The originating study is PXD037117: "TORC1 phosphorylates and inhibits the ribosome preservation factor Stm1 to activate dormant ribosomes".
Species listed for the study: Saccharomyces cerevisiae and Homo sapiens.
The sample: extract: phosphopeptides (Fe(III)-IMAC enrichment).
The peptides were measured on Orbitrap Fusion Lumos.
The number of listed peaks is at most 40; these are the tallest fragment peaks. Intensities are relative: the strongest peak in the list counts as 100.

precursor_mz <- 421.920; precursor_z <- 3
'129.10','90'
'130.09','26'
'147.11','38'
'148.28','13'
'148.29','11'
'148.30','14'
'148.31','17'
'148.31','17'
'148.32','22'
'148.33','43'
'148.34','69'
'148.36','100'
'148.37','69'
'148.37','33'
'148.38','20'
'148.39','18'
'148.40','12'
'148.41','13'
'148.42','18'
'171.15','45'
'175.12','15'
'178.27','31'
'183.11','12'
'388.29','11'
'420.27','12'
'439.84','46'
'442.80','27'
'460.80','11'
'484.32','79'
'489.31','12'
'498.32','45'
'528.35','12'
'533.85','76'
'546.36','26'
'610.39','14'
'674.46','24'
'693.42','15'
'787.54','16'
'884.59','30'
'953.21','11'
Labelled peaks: 129.10 y1-H2O; 130.09 y1-NH3; 147.11 y1; 171.15 a2; 388.29 y3; 442.80 y8^2; 484.32 y9-H3PO4^2; 528.35 y5-H2O; 533.85 y10-H3PO4^2; 546.36 y5; 610.39 int PIKSAL; 674.46 y6; 787.54 y7; 884.59 y8
Proposed sequence: VVT[Phospho]PIKSALKK
Chance of being right: 0.99
Modifications: phosphorylation on T3; Molecular formula: C55H103N14O17P; Monoisotopic mass: 1262.7363 Da; Share of listed intensity explained: 42%; Measured neutral mass: 1262.738 Da; Residues whose order the peaks leave open: V1-T3, S7-A8, L9-K10